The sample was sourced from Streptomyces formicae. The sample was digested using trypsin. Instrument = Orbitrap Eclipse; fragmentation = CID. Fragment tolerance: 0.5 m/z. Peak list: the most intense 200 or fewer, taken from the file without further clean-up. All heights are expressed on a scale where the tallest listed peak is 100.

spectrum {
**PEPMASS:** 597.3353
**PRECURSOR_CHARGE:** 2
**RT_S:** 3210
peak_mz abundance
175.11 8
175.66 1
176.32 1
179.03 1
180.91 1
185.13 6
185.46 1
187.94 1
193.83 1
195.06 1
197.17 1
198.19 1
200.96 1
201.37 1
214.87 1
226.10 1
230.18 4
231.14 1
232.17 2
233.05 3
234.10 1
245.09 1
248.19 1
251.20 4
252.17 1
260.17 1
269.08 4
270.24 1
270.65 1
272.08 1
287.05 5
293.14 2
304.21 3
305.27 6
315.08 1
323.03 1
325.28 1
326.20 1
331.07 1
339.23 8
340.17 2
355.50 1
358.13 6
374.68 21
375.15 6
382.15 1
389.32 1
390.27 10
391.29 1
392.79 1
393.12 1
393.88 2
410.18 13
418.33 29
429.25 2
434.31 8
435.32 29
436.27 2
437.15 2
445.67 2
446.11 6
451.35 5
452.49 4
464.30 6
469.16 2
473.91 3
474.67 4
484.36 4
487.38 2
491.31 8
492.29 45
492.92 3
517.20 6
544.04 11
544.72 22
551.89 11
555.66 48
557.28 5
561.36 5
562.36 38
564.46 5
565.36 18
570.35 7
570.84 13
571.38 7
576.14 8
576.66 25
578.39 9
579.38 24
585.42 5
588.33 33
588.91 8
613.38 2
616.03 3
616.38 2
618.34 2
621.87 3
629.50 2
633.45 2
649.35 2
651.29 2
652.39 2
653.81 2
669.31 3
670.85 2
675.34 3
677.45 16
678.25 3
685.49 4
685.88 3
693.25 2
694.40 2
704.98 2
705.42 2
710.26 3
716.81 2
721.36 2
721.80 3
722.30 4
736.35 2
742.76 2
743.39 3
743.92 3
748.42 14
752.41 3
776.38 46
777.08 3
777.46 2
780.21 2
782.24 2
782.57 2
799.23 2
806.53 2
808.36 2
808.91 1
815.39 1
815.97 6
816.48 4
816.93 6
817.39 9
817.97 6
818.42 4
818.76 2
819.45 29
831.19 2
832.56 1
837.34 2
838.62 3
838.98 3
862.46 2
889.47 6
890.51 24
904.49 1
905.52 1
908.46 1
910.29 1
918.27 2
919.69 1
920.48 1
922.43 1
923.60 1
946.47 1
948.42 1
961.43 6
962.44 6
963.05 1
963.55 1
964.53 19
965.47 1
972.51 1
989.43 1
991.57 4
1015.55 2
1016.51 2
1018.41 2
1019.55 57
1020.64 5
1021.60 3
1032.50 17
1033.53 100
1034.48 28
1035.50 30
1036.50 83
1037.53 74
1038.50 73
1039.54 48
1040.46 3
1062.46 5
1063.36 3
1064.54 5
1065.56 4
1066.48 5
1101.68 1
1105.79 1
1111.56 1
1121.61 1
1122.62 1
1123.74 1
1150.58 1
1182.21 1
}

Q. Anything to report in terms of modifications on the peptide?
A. Yes, the peptide is modified: a TMTpro tag on the N-terminus and carbamidomethylation on C2.

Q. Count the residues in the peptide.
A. It contains 8 residues.

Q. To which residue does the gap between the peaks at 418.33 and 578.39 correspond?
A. The step is 160.06; cysteine (C) with carbamidomethylation has residue mass 160.03 and matches it.

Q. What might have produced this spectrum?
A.
  (tmtpro)-IC(cam)VAAAER (confidence 0.99)

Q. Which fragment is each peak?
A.
mz,ion
175.11,y1
304.21,y2
375.15,y3
517.20,y5
616.38,y6
776.38,y7
418.33,b1
578.39,b2
677.45,b3
748.42,b4
819.45,b5
890.51,b6
1019.55,b7
358.13,y3-NH3
390.27,a1
991.57,a7
588.33,prec-H2O^2+
1020.64,b7 isotope

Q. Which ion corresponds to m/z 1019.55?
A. m/z 1019.55 represents b7, namely the first 7 residues (ICVAAAE), charge 1+.

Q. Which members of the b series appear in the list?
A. b1, b2, b3, b4, b5, b6 and b7.

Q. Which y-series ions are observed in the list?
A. y1, y2, y3, y5, y6 and y7.